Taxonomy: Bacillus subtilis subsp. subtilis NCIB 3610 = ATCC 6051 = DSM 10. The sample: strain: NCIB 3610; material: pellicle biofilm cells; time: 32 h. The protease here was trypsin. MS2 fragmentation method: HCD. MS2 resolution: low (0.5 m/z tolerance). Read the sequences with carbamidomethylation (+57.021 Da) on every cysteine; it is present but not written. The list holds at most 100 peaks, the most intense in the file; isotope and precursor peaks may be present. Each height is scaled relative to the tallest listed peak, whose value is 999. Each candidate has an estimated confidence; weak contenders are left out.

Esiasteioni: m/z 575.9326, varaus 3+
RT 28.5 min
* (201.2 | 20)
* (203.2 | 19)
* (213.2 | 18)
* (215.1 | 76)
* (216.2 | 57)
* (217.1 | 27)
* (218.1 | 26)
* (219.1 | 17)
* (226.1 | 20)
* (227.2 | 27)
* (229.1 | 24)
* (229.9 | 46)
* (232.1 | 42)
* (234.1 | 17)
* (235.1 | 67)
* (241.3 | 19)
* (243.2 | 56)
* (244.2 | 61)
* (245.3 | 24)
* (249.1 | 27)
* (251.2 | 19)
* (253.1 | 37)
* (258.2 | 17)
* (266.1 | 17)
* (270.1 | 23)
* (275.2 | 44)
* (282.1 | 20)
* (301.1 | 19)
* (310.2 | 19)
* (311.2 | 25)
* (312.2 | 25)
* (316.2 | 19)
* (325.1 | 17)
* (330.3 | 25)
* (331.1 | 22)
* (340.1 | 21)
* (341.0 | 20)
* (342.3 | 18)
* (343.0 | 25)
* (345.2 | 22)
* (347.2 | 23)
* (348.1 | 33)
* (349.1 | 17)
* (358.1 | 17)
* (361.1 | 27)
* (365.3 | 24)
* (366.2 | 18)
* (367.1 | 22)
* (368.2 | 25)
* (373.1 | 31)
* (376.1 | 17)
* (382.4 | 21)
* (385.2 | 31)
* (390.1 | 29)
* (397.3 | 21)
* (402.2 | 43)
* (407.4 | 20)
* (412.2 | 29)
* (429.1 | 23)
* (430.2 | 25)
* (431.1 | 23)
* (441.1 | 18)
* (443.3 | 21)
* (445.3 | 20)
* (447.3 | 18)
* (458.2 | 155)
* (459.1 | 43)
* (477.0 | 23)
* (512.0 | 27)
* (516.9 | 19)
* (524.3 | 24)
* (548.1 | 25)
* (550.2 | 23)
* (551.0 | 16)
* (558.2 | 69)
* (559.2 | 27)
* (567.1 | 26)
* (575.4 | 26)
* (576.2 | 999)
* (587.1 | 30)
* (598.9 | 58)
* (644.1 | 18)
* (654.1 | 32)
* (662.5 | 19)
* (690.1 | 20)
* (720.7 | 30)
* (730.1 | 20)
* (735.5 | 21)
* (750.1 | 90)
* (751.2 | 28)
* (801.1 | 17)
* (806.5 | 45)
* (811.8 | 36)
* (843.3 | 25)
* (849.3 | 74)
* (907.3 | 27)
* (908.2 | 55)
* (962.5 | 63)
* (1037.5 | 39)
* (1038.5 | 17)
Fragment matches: 232.1 [y_2], 361.1 [y_3], 402.2 [b_4], 458.2 [y_4], 459.1 [y_4 isotope], 550.2 [y_9++], 587.1 [y_5], 598.9 [y_10++], 750.1 [y_6], 751.2 [y_6 isotope], 806.5 [y_14++], 849.3 [y_7], 962.5 [y_8]
Proposed peptide: NGDDQPHLVYEPEGR
How sure: 99%
Mods: none
Calculated monoisotopic mass: 1724.7754 Da
Matched intensity: 18%
Bond coverage: 11 of 14
Observed mass: 1724.776 Da
Residues the ladder does not order: G2-D4, G14-R15